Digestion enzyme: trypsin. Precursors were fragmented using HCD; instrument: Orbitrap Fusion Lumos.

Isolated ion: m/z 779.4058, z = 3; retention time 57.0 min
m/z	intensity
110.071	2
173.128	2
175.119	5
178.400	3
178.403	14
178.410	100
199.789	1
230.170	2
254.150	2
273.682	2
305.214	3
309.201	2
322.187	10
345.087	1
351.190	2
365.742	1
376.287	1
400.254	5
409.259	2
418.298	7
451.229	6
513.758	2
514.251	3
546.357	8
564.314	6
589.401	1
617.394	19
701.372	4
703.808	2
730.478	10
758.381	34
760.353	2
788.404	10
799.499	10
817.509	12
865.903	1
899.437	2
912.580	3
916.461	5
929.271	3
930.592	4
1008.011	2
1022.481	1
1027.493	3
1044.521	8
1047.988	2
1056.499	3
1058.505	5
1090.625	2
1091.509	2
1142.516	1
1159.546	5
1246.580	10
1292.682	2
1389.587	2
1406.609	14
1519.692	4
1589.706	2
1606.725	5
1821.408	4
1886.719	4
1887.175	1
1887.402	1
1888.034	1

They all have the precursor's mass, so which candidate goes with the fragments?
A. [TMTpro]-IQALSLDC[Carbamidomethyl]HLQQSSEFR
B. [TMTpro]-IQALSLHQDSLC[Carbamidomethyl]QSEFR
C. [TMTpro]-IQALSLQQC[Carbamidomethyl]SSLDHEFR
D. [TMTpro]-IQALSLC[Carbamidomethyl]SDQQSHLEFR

D ([TMTpro]-IQALSLC[Carbamidomethyl]SDQQSHLEFR). Match counts for b and y ions: 15 for A, 15 for B, 15 for C and 25 for D.

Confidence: near certain
Fragment annotation:
175.12,y1 +R
322.19,y2 +F
451.23,y3 +E
564.31,y4 +L
701.37,y5 +H
351.19,y5 2+
788.40,y6 +S
916.46,y7 +Q
1044.52,y8 +Q
1159.55,y9 +D
1246.58,y10 +S
1406.61,y11 +C[Carbamidomethyl]
703.81,y11 2+
1519.69,y12 +L
760.35,y12 2+
1606.73,y13 +S
418.30,b1 +[TMTpro]-I
546.36,b2 +Q
617.39,b3 +A
730.48,b4 +L
817.51,b5 +S
930.59,b6 +L
1090.63,b7 +C[Carbamidomethyl]
1292.68,b9 +SD
1008.01,b15 2+
899.44,y7-NH3
1027.49,y8-NH3
513.76,y8-H2O 2+
514.25,y8-NH3 2+
1142.52,y9-NH3
1389.59,y11-NH3
1589.71,y13-NH3
799.50,b5-H2O
912.58,b6-H2O
589.40,a3
110.07,H immonium
305.21,tag ion